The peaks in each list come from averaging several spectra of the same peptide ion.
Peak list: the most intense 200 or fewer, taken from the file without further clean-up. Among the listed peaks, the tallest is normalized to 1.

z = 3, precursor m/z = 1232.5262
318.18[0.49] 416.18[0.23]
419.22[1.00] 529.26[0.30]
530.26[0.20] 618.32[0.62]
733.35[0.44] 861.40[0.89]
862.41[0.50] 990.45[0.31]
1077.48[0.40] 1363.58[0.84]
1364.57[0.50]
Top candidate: GETQIN(deam)SDLTGYGQWEYNFQGNN(deam)SEGADAQTGNK - unlikely, 30%; alternatively GETQIN(deam)SDLTGYGQWEYNFQGN(deam)NSEGADAQTGNK - unlikely, 25%; alternatively GETQINSDLTGYGQWEYN(deam)FQGNN(deam)SEGADAQTGNK - unlikely, 20%; alternatively GETQINSDLTGYGQWEYN(deam)FQGN(deam)NSEGADAQTGNK - unlikely, 15%
Protein match: Outer membrane porin F (ompF, P02931)
Protein positions: 69-102
Taxon: Escherichia coli
Peak assignments for the first candidate:
| m/z | ion |
|---|---|
| 419.22 | y4 |
| 861.40 | y9 |
| 1363.58 | y14 |
| 618.32 | y6 |
| 862.41 | y9+i |
| 1364.57 | y14+i |
| 318.18 | y3 |
| 733.35 | y7 |
| 1077.48 | y11 |
| 990.45 | y10 |
| 529.26 | b5 |
| 416.18 | b4 |
| 530.26 | y5-NH3 |

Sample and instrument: The sample was obtained from Escherichia coli. Ion dissociation was performed by HCD.